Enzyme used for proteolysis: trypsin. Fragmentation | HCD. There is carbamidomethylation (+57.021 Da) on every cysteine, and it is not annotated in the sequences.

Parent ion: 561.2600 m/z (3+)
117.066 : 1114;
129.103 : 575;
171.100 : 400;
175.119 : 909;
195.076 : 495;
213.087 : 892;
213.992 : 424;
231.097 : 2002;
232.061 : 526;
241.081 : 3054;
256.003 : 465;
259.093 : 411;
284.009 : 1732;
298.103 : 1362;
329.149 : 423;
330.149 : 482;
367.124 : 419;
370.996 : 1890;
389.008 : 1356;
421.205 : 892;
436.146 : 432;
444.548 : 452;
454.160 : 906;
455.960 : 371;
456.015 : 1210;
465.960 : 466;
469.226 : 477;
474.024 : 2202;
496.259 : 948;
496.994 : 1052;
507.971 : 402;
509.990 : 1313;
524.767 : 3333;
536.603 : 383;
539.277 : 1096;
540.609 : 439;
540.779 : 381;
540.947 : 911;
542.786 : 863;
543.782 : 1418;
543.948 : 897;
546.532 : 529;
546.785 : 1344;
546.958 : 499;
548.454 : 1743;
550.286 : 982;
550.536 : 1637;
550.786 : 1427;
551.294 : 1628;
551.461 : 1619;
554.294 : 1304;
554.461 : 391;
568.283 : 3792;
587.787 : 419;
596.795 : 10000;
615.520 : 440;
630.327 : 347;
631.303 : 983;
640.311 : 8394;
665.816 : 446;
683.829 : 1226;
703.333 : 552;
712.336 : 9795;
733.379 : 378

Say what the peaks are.
ion	m/z
y1 +R	175.119
y8 2+	496.259
y9 2+ +G	524.767
y10 2+ +S	568.283
y11 2+ +G	596.795
y12 2+ +S	640.311
y13 2+ +S	683.829
y14 2+ +G	712.336
b2 +EE	259.093
y11-H2O 2+	587.787
y12-H2O 2+	631.303
y14-H2O 2+	703.333
b2-H2O	241.081
b3-H2O	298.103
a2	231.097

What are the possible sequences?
EEGSSGSGPSFRSNQR
Confidence: 90%
Lower-ranked matches: n/a